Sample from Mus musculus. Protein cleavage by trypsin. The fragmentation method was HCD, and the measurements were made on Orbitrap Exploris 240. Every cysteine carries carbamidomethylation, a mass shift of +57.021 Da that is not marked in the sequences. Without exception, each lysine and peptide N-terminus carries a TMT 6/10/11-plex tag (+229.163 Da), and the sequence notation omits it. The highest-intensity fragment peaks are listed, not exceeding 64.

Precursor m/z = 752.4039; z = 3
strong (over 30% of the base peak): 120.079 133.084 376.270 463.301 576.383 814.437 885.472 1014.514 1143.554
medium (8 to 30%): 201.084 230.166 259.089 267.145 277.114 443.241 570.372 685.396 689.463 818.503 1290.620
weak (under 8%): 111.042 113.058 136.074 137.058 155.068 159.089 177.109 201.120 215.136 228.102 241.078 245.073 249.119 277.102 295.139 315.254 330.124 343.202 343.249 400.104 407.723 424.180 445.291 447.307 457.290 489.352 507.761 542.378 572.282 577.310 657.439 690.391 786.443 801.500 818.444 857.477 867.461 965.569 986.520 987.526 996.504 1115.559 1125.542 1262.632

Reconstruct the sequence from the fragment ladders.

Precursor neutral mass is 2254.190 Da (m/z 752.4039, charge state 3+).

y series, C-terminal end first, starting from the mass of water plus a proton (19.018):
y1 376.270: +357.252 = K(+229.16)
y2 463.301: +87.031 = S
y3 576.383: +113.082 = L/I
y4 689.463: +113.080 = L/I
y5 818.503: +129.040 = E
y6 965.569: +147.066 = F
MH+ minus the last y ion: 1289.63 = an open gap

From the N-terminus, the b series, with one proton (1.007) as its origin:
b1 343.249: +342.242 = L/I with the terminal +229.16
b2 457.290: +114.041 = N
b3 570.372: +113.082 = L/I
b4 685.396: +115.024 = D
b5 814.437: +129.041 = E
b6 885.472: +71.035 = A
b7 1014.514: +129.042 = E
b8 1143.554: +129.040 = E
b9 1290.620: +147.066 = F

Assigned peptide INLDEAEEFFELISK, theoretical mass 2254.214 Da. The ladders do not distinguish L from I.

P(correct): 99%
Peak assignments: 120.079 is immonium F, 201.084 is EA internal, 201.120 is IS internal, 230.166 is intact tag, 241.078 is EE-H2O internal, 245.073 is DE internal, 249.119 is EF-CO internal, 259.089 is EE internal, 267.145 is FF-CO internal, 277.114 is EF internal, 295.139 is FF internal, 315.254 is a1, 330.124 is EAE internal, 343.249 is b1, 376.270 is y1, 424.180 is EFF internal, 443.241 is ELIS internal, 445.291 is y2-H2O, 457.290 is b2, 463.301 is y2, 542.378 is a3, 570.372 is b3, 576.383 is y3, 685.396 is b4, 689.463 is y4, 786.443 is a5, 814.437 is b5, 818.503 is y5, 857.477 is a6, 867.461 is b6-H2O, 885.472 is b6, 965.569 is y6, 986.520 is a7, 987.526 is a7 13C, 996.504 is b7-H2O, 1014.514 is b7, 1115.559 is a8, 1125.542 is b8-H2O, 1143.554 is b8, 1262.632 is a9, 1290.620 is b9